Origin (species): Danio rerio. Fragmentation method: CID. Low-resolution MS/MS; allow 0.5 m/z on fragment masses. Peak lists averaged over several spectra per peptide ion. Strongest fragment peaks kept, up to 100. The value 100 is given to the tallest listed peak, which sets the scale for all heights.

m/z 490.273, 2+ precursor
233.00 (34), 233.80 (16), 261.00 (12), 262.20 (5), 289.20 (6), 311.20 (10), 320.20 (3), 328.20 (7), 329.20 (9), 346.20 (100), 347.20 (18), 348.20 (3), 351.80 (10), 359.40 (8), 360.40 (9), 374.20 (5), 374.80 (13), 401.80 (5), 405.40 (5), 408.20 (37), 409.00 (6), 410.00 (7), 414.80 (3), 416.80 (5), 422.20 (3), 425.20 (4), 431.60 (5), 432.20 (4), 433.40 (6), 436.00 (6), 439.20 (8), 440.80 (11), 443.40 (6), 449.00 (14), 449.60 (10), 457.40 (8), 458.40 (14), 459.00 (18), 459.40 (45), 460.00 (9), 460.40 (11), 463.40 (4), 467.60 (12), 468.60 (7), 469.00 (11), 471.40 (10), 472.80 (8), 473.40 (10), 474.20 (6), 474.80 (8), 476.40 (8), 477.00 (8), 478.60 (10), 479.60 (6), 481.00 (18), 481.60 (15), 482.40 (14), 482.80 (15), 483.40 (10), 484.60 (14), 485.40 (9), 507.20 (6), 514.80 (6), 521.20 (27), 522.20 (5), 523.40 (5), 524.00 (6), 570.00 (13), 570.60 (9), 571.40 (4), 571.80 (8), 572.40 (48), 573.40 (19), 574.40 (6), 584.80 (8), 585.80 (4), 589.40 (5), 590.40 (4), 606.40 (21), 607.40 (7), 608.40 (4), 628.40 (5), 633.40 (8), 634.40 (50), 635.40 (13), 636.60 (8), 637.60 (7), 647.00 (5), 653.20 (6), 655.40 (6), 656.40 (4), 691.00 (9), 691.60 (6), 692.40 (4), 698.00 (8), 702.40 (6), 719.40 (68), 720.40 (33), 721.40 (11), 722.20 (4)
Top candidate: FIM(+15.99)LLGNR
Posterior probability: 0.99
Also possible: none found
Chemical formula: C44H74N12O11S | Calculated monoisotopic mass: 978.5321 Da | Bonds covered: 5 of 7 | Order not shown by the fragments: F1-I2, N7-R8
Interpreted peaks:
289.20,y2
328.20,y3-H2O
329.20,y3-NH3
346.20,y3
360.40,y6++
408.20,b3
459.40,y4
521.20,b4
522.20,b4 isotope
572.40,y5
573.40,y5 isotope
634.40,b5
635.40,b5 isotope
702.40,y6-NH3
719.40,y6
720.40,y6 isotope